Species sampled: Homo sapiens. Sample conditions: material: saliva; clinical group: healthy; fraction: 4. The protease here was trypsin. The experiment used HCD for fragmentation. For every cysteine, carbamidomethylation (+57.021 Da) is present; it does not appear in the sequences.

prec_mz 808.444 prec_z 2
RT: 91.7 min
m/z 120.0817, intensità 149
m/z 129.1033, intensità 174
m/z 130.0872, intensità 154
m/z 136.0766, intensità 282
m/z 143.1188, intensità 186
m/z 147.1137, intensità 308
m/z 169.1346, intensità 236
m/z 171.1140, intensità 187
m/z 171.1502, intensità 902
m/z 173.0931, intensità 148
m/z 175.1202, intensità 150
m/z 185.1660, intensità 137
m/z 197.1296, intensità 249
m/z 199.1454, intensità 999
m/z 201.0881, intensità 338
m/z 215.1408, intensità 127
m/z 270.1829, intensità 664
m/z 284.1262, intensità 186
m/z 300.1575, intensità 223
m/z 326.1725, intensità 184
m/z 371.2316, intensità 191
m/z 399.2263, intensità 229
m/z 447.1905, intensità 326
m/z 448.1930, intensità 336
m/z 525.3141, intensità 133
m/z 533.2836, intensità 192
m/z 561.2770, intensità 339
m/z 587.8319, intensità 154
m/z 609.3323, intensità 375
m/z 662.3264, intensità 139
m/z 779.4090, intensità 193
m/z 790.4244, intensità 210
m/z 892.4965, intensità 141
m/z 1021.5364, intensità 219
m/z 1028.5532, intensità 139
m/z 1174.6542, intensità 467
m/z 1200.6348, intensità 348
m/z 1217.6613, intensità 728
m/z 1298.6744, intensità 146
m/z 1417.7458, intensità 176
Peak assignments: y1+ +K (147.11) | y6+ (779.41) | y7+ +L (892.50) | y8+ +E (1021.54) | y10+ +PV (1217.66) | y10++ (609.33) | y12+ +AE (1417.75) | b2+ +VV (199.15) | b3+ +A (270.18) | b4+ +E (399.23) | y1-H2O+ (129.10) | y1-NH3+ (130.09) | y10-NH3+ (1200.63) | a2+ (171.15) | a4+ (371.23) | int VA-CO (143.12) | int PV-CO (169.13) | int VA (171.11) | int AE-CO (173.09) | int PV (197.13) | int AE (201.09) | int VAE (300.16) | int EPV (326.17) | F immonium (120.08)
Top candidate: VVAEPVELAQ[Deamidated]EFRK
Estimated probability: 0.99
Theoretical neutral mass: 1614.8617 Da; Share of listed intensity explained: 69%; Cleavages seen: 7 of 13; Source protein: NADH dehydrogenase [ubiquinone] iron-sulfur protein 3, mitochondrial (NDUFS3, O75489); Species: Homo sapiens